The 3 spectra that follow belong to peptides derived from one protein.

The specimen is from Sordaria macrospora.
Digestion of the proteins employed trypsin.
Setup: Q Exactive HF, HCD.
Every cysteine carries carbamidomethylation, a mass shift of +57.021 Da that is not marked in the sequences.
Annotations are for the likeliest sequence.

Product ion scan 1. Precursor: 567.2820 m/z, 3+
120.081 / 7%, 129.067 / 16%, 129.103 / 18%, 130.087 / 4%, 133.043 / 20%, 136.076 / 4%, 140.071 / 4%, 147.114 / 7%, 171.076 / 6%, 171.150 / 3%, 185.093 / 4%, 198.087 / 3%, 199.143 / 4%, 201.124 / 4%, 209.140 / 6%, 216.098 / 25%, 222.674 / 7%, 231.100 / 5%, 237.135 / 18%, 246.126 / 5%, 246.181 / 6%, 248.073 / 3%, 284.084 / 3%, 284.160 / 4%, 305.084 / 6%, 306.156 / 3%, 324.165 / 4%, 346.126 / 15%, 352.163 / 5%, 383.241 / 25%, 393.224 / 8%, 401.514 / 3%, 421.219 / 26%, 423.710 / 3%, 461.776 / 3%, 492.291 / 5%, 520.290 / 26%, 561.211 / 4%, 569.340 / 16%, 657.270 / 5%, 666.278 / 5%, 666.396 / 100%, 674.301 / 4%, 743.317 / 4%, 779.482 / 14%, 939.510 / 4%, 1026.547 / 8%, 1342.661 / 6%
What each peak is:
147.114 y1
246.181 y2
383.241 y3
569.340 y5
666.396 y6
779.482 y7
939.510 y8
1026.547 y9
216.098 b2
561.211 b5
674.301 b6
129.103 y1-18
130.087 y1-17
198.087 b2-18
657.270 b6-17
743.317 b7-18
185.093 internal PS
201.124 internal LS
209.140 internal VH-28
231.100 internal TE
237.135 internal VH
284.160 internal PSV
306.156 internal SVH-18
324.165 internal SVH
346.126 internal TED
421.219 internal PSVH
520.290 internal PSVHV
133.043 immonium C(cam)
Ranking:
1) TNTEDLSCLPSVHVK [0.99]

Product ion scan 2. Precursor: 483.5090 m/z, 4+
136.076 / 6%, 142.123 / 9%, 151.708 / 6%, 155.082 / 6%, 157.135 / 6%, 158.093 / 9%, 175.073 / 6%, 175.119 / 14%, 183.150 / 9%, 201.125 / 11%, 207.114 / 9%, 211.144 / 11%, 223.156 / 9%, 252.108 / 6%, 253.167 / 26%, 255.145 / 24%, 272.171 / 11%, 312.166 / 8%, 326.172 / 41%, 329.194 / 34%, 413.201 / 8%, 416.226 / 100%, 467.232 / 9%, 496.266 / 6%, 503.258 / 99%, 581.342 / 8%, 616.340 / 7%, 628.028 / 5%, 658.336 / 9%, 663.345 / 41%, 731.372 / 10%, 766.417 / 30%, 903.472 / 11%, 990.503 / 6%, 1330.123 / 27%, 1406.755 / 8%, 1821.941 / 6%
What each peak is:
175.119 y1
272.171 y2
329.194 y3
416.226 y4
503.258 y5
616.340 y6
731.372 y7
581.342 b5
766.417 b7
903.472 b8
990.503 b9
658.336 b12^2+
158.093 y1-17
255.145 y2-17
312.166 y3-17
253.167 b2-17
155.082 internal GP
175.073 internal SS
183.150 internal PI-28
201.125 internal LS
211.144 internal PI
252.108 internal NH
326.172 internal PID
413.201 internal SPID
Ranking:
1) IRPDVANHSPIDLSSGPR [0.99]

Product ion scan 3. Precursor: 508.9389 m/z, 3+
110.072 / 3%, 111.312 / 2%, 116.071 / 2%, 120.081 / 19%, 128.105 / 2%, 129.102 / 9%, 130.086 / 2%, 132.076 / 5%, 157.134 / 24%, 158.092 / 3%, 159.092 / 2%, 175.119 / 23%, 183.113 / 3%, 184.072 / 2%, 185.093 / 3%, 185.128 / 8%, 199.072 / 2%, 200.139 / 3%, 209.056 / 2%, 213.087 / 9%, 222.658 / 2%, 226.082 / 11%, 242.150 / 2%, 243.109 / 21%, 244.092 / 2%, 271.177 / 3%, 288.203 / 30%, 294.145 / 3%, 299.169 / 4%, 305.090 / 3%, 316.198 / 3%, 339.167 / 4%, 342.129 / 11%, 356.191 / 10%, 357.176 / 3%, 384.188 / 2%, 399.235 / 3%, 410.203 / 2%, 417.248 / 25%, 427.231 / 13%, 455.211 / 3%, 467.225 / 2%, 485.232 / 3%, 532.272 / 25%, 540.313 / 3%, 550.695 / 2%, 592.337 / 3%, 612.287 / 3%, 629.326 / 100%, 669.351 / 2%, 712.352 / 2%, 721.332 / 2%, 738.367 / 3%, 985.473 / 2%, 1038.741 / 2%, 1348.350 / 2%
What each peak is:
175.119 y1
288.203 y2
417.248 y3
532.272 y4
629.326 y5
185.128 b2
299.169 b3
427.231 b4
540.313 b5
669.351 b6
158.092 y1-17
399.235 y3-18
410.203 b4-17
157.134 a2
271.177 a3
185.093 internal PD-28
213.087 internal PD
226.082 internal EN-18
242.150 internal QL
243.109 internal NQ
244.092 internal EN
339.167 internal LEN-18
342.129 internal PDE
356.191 internal INQ
357.176 internal LEN
455.211 internal LPDE
485.232 internal NQLE
Ranking:
1) AINQLENLPDELR [0.99]

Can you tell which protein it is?
Presequence protease, mitochondrial (SMACR_03968, A0A8S9A362).

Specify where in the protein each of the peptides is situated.
IRPDVANHSPIDLSSGPR (278-295), TNTEDLSCLPSVHVK (542-556), AINQLENLPDELR (592-604).

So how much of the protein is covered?
Covered: 46 of 1012 residues = 5%.